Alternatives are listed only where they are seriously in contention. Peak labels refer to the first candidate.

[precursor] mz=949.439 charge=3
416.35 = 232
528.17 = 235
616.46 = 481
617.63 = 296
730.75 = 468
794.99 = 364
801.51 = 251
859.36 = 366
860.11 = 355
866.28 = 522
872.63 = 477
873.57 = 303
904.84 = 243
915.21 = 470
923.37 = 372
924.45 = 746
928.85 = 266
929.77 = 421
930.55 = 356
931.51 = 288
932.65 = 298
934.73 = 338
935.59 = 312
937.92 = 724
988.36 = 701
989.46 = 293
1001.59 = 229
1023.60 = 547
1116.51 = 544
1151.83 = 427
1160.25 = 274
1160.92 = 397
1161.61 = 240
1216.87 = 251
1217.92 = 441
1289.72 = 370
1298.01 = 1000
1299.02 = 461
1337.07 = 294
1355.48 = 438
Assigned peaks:
y3 +LQR: 416.35
y5 +AE: 616.46
y6 +K[+57.0215]: 801.51
y7 +A: 872.63
y8 +E: 1001.59
y14^2: 904.84
y18^2: 1160.25
y19^2 +D: 1217.92
y20^2 +C[+57.0215]: 1298.01
y21^2 +D: 1355.48
b4: 528.17
b11^2: 730.75
b12^2 +E: 794.99
b13^2 +E: 859.36
b14^2 +Q: 923.37
b15^2 +E: 988.36
b16^2 +A: 1023.60
b18^2 +K[+57.0215]A: 1151.83
b21^2 +ELQ: 1337.07
y7 iso1: 873.57
Peptide: HDC[+57.0215]DLLREQYEEEQEAK[+57.0215]AELQR
Assignment confidence: likely
Next best: HDC[+57.0215]DLLREQYEEEQEAKAE[+57.0215]LQR - unlikely
Observed mass: 2845.295 Da

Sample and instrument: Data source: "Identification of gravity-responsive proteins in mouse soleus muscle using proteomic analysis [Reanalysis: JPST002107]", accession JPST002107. Source species: Mus musculus. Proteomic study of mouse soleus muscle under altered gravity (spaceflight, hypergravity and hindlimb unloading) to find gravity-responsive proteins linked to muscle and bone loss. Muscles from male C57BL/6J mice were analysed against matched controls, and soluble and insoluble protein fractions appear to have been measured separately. Recorded for this sample: strain: C57BL/6J; material: soleus muscle; treatment: hindlimb unloading. Cleavage enzyme: trypsin. Mass spectrometer: LTQ Orbitrap Elite. Fragment m/z values are accurate only to about 0.5.